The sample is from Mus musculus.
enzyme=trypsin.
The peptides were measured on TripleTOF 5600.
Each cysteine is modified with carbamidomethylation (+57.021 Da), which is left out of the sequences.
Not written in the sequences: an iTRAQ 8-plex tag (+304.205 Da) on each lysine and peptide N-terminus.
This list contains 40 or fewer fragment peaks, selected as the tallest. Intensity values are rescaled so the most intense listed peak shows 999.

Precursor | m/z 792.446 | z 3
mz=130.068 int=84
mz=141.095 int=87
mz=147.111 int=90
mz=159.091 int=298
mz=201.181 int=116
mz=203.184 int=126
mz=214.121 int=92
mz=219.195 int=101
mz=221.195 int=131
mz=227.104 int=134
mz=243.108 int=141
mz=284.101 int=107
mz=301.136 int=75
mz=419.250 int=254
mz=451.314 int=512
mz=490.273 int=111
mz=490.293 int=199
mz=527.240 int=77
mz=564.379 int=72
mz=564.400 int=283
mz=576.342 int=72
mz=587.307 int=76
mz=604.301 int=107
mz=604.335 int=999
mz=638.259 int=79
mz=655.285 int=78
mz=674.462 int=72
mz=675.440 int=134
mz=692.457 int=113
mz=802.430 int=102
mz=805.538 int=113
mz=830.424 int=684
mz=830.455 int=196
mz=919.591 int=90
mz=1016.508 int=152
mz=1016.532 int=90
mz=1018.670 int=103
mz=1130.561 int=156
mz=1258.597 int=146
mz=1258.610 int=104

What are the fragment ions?
451.314: y1, 564.400: y2, 692.457: y3, 805.538: y4, 919.591: y5, 1018.670: y6, 419.250: b1, 490.293: b2, 604.335: b3, 830.424: b5, 1016.508: b6, 1130.561: b7, 1258.610: b8, 675.440: y3-NH3, 587.307: b3-NH3, 576.342: a3, 802.430: a5, 227.104: internal-PE, 243.108: internal-NQ, 655.285: internal-PEWNQ, 159.091: immonium W

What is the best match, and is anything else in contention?
NANPEWNQVVNLQIK (firm, 99%)

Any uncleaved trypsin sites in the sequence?
No site was missed.

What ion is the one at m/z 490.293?
The ion b2 gives the peak at m/z 490.293; it corresponds to the first 2 residues (NA), charge 1+.

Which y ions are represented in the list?
y1, y2, y3, y4, y5 and y6.

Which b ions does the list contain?
b1, b2, b3, b5, b6, b7 and b8.